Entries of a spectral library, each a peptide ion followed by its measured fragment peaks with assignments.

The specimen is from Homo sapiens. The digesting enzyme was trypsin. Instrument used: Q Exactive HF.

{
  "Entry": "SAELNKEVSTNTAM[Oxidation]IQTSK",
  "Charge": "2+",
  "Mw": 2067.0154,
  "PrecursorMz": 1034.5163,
  "mz_array": [115.059,129.103,131.082,147.113,159.077,226.119,234.146,243.146,288.120,335.194,401.204,445.242,446.228,463.253,498.222,515.248,576.338,626.321,629.310,643.345,659.377,723.373,754.373,755.369,772.386,777.896,794.409,834.922,854.430,871.455,891.468,895.464,945.499,946.489,959.494,994.018,994.509,1003.021,1009.499,1010.507,1017.504,1026.021,1026.509,1047.551,1110.550,1111.550,1133.579,1134.586,1197.584,1198.585,1232.658,1233.655,1296.645,1297.653,1346.662,1361.700,1362.697,1425.704,1426.696,1490.791,1554.789,1604.835,1668.834,1669.813],
  "intensity_array": [93,361,149,141,445,196,239,297,880,384,217,124,181,356,82,151,246,89,77,80,120,116,169,223,479,115,129,104,82,366,117,84,90,78,77,132,323,1000,95,105,123,166,338,94,108,152,294,374,392,543,167,287,221,424,100,162,309,162,434,115,158,119,147,83],
  "ann": ["","y1-H2O","a2","y1","b2","","y2","NK internal","b3","y3","b4","y4-H2O","y4-NH3","y4","b5-NH3","b5","y5","b6-NH3","b12-NH3 2+","b6","y6-CH4SO","y6","b7-H2O","","b7","","y7","","b8-NH3","b8","","y8","y9-CH4SO","","","","","","y9","y9 M+1","","","","","y10","","y11-CH4SO","y11-CH4SO M+1","y11","y11 M+1","y12-CH4SO","","y12","","","y13-CH4SO","","y13","","","","","",""]
}
Estimated probability: 0.99

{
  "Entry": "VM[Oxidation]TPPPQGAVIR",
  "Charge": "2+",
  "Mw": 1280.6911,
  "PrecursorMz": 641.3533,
  "mz_array": [110.071,112.088,129.103,130.087,136.076,143.118,147.113,157.135,159.114,166.087,171.113,173.129,175.119,181.098,183.114,195.114,197.130,199.110,201.125,225.099,230.086,240.135,247.112,253.093,258.146,272.135,284.165,339.205,340.130,341.185,348.159,370.726,419.252,467.779,509.298,513.282,515.335,577.307,589.761,596.350,602.265,610.772,611.258,611.774,619.777,623.311,632.778,633.273,685.325,725.420,740.447,749.326,813.321,823.390,837.497,862.408,926.402,934.551,939.599,991.577,1030.619,1035.599,1053.534,1244.627],
  "intensity_array": [349,82,502,109,116,114,168,80,91,664,226,167,449,84,87,86,86,93,79,121,91,204,431,411,163,112,90,87,93,90,211,159,645,616,126,112,95,77,194,89,82,217,183,314,696,95,269,285,127,109,391,234,210,106,609,167,133,1000,177,95,93,565,160,127],
  "ann": ["","imm R-NH3","","","","","","","","","","","y1","","b2-CH4SO","","","","","","","","b2","","","","","","","","b3","y7 2+","y8 2+","y9 2+","y10-H2O 2+","","y5","","","","","","","","","","","","","","y7","","","","y8","","","y9","","","","y10","",""]
}
Estimated probability: 0.99

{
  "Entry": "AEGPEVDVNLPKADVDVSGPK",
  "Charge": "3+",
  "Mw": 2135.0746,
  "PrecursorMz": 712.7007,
  "mz_array": [110.072,120.081,127.087,129.103,136.076,141.103,147.113,155.082,169.098,173.093,175.119,187.108,199.109,201.087,201.124,226.155,227.104,228.135,244.166,257.114,259.106,284.125,301.188,326.179,329.146,344.193,414.276,441.199,487.287,556.803,622.319,626.998,632.339,655.360,667.372,670.362,677.838,701.378,703.852,704.363,708.344,719.904,777.415,816.416,826.952,849.441,868.372,869.400,871.456,882.465,887.447,891.472,906.466,939.418,939.997,968.511,996.438,1053.453,1056.523,1069.529,1112.599,1170.574,1257.608,1339.731],
  "intensity_array": [170,211,317,648,288,184,228,483,167,558,457,135,120,386,140,208,168,112,152,199,152,311,132,109,133,122,214,132,180,242,116,300,127,153,184,161,108,123,210,402,257,179,568,115,357,129,372,109,295,175,248,294,540,150,169,323,198,705,134,331,1000,190,246,116],
  "ann": ["","","","y1-H2O","","","y1","","","a2","","","","b2","","y2-H2O","","","y2","","","EGP internal","y3","","DVN internal","","","PEVD internal","y5","y11 2+","","y18 3+","","","","y13 2+","","y7","","","","y14 2+","y15 2+","y8","y16 2+","","","","","y17-H2O 2+","y9","y17 2+","","","y18 2+","y19 2+","","","","","y11","","","y13"]
}
Estimated probability: 0.99

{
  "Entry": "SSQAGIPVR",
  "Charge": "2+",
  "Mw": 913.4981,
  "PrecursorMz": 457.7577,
  "mz_array": [110.071,112.087,113.071,115.087,120.081,127.087,129.066,129.102,130.086,136.076,144.044,147.077,147.113,155.082,157.060,157.095,158.092,159.113,171.113,172.109,173.129,175.072,175.119,183.112,187.108,197.128,199.181,201.087,201.123,215.140,216.098,226.120,244.165,260.197,272.126,274.104,274.188,283.140,354.214,361.720,371.240,373.173,385.261,387.190,402.247,429.239,446.262,460.227,470.273,533.293,541.347,573.310,602.328,612.384,632.363,636.324,644.348,688.287,723.416,740.444,743.399,759.376,760.420,816.397],
  "intensity_array": [320,198,136,178,184,922,217,868,268,276,138,228,527,606,129,109,195,451,123,195,580,117,1000,137,125,188,138,109,218,111,107,183,123,409,193,309,399,204,314,255,609,107,110,104,105,130,157,259,612,602,624,194,162,743,526,125,281,211,158,212,453,257,274,604],
  "ann": ["","imm R-NH3","","","","","","","","","","a2","","","b2-H2O","","y1-NH3","","","","","b2","y1","","","","","","","","","","","","","","y2","","y3-NH3","","y3","","","","","","","","","","y5","","","y6","","","","","y7-NH3","y7","","","",""]
}
Estimated probability: 0.99